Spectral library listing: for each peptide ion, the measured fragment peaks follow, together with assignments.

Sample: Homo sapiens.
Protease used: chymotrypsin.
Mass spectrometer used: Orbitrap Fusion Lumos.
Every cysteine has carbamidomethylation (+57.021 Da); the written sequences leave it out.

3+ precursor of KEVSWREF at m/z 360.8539
115.021 6
120.081 20 Imm-F
123.117 8
129.018 4
129.102 16
130.065 9
159.091 20 Imm-W
160.043 7
165.112 4
166.086 7 y1
170.061 7
183.149 3
185.080 4
187.085 3
192.013 4
202.107 19
210.025 13
212.164 25
240.134 10 b2-H2O
241.120 4 b2-NH3
258.143 4 b2
277.118 4 y2-H2O
284.186 6
304.161 6
312.714 100
326.160 4
326.983 10
339.202 5 b3-H2O
343.016 75
344.997 7
346.975 9
357.212 10 b3
423.321 9
433.217 5 y3-H2O
434.205 3 y3-NH3
444.242 3 b4
451.230 22 y3
485.286 11
637.309 15 y4
724.351 4
Reliability: very high